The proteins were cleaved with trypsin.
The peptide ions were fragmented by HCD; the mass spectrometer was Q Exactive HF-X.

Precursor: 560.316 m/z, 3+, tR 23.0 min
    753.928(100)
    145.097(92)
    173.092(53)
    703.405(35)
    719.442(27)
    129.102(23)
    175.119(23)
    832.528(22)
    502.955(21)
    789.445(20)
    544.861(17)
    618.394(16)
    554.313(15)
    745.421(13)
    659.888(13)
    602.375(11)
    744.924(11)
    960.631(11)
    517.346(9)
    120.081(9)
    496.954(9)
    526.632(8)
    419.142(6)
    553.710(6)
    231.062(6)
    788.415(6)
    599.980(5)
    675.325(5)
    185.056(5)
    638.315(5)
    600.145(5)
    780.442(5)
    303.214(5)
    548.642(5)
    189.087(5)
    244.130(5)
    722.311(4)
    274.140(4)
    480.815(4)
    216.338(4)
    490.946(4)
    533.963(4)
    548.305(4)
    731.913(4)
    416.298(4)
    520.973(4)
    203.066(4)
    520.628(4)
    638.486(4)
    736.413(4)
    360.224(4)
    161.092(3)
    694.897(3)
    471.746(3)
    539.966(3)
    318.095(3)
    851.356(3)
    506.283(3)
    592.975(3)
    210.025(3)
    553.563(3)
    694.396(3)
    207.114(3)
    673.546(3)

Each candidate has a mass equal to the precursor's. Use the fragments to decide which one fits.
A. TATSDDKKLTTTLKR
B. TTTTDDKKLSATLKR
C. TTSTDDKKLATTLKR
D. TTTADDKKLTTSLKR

Best fit: A
Matched b and y ion counts: 17 for A, 5 for B, 6 for C and 4 for D.

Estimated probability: 99%
Marked peaks: 753.928 -> y(13)++ | 145.097 -> a(2) | 173.092 -> b(2) | 703.405 -> y(12)++ | 719.442 -> y(6) | 175.119 -> y(1) | 832.528 -> y(7) | 502.955 -> y(13)+++ | 789.445 -> y(14)++ | 544.861 -> y(9)++ | 618.394 -> y(5) | 554.313 -> precursor-H2O+++ | 745.421 -> y(13)-NH3++ | 659.888 -> y(11)++ | 602.375 -> y(10)++ | 744.924 -> y(13)-H2O++ | 517.346 -> y(4) | 526.632 -> y(14)+++ | 419.142 -> internal TSDD | 231.062 -> internal DD | 185.056 -> internal SD-H2O | 780.442 -> y(14)-H2O++ | 303.214 -> y(2) | 189.087 -> internal TS | 244.130 -> internal DK | 274.140 -> b(3) | 480.815 -> y(8)++ | 416.298 -> y(3) | 203.066 -> internal SD | 360.224 -> y(6)++ | 161.092 -> internal TS-CO | 694.897 -> y(12)-NH3++ | 471.746 -> b(9)-H2O++ | 318.095 -> internal SDD | 694.396 -> y(12)-H2O++